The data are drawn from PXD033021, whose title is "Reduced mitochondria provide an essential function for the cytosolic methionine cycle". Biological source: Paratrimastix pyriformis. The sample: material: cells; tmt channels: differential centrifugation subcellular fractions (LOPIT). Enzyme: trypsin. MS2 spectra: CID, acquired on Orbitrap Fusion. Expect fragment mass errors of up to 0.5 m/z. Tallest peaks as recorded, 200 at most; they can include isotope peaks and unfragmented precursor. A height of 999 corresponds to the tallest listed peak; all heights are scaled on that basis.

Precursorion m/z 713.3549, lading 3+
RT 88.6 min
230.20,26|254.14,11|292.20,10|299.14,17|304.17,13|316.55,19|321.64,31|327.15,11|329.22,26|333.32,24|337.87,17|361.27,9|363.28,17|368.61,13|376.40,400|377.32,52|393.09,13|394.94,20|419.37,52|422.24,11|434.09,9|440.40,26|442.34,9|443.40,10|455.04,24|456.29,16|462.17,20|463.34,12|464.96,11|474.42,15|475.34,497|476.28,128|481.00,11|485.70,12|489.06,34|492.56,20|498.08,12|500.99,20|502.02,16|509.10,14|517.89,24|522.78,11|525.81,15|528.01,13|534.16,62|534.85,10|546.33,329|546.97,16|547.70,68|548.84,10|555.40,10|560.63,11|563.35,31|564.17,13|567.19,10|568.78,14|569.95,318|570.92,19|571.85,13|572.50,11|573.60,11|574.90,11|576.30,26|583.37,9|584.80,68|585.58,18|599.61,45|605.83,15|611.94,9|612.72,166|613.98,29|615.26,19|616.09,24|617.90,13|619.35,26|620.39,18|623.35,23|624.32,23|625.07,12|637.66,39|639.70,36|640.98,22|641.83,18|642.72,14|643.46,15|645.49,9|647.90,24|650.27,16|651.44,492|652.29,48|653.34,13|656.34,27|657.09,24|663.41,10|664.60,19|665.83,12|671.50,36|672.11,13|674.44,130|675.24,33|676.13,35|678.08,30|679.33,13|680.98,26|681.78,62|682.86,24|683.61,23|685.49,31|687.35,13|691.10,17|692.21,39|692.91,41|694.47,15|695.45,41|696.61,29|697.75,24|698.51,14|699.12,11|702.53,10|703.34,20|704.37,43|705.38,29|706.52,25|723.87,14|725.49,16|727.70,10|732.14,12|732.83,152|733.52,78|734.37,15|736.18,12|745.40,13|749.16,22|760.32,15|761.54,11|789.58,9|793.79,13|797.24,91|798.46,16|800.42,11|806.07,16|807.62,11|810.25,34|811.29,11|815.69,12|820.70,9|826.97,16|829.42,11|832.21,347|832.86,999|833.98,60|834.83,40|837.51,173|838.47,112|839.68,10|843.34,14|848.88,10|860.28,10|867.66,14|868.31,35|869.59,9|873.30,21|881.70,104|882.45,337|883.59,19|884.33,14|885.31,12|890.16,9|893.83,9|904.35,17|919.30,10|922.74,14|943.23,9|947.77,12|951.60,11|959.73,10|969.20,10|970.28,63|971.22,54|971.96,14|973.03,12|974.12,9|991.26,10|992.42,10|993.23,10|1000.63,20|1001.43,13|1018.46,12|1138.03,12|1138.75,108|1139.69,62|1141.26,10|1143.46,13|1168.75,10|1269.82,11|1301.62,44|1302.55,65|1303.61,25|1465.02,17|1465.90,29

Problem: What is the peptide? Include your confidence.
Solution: [TMT6plex]-MTTSC[Carbamidomethyl]C[Carbamidomethyl]PAYYQAVK[TMT6plex]
Chance of being right: 0.99

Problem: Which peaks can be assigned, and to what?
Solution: 376.40 y1; 377.32 y1 13C; 475.34 y2; 476.28 y2 13C; 546.33 y3; 563.35 b3; 564.17 b3 13C; 569.95 b8 2+; 584.80 y8 2+; 651.44 b9 2+; 674.44 y4; 732.83 b10 2+; 797.24 b11 2+; 810.25 b5; 811.29 b5 13C; 832.86 b12 2+; 837.51 y5; 838.47 y5 13C; 881.70 b13 2+; 970.28 b6; 1138.75 b8; 1139.69 b8 13C; 1301.62 b9

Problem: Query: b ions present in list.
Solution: b3, b5, b6, b8, b9, b10, b11, b12 and b13.

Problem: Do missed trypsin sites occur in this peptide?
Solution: Missed cleavages: none.

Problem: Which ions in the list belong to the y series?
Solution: y1, y2, y3, y4, y5 and y8.